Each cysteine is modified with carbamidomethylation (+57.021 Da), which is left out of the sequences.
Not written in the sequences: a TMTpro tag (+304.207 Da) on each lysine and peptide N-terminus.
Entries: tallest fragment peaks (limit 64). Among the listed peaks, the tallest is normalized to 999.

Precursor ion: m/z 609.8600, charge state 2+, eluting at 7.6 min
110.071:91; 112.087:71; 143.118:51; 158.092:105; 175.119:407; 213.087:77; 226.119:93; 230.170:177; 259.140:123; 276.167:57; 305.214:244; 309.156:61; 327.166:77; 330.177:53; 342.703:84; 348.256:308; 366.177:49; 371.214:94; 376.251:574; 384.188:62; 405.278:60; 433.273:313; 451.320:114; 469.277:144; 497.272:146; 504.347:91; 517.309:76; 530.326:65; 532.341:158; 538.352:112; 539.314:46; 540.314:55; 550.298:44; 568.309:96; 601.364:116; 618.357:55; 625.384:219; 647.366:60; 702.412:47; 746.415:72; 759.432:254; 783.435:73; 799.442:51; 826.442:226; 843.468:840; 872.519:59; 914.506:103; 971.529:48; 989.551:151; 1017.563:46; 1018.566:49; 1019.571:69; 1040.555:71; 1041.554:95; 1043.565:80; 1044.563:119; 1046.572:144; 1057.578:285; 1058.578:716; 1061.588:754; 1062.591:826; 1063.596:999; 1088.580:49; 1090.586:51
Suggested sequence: APGATGLATR, 0.99
Chemical formula: C46[13C]7H92N14[15N]2O16 | Intensity explained: 37% | Bonds covered: 9 of 9 | Taxon: Mus musculus | Stretches of unproven order: none
Peak annotations: imm R-NH3 112.087 | y1-NH3 158.092 | y1 175.119 | int(PGA) 226.119 | y2-NH3 259.140 | y2 276.167 | tag ion 305.214 | int(PGAT) 327.166 | y3-NH3 330.177 | a1 348.256 | b1 376.251 | int(PGATG) 384.188 | int(PGATGL) 497.272 | y5 517.309 | b3 530.326 | b4 601.364 | y6 618.357 | b5 702.412 | y8 746.415 | b6 759.432 | y9-NH3 826.442 | y9 843.468 | b7 872.519

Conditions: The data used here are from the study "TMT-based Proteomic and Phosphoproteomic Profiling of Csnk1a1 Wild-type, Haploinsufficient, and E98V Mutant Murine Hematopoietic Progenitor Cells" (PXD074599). The material is from Mus musculus. Sample conditions: material: hematopoietic progenitor cells; extract: total proteome; mixed genotypes: Csnk1a1 wild type, heterozygous floxed, haploinsufficient, E98V mutant; fraction: 28. Digestion enzyme: trypsin. Instrument: Orbitrap Exploris 480; fragmentation: HCD.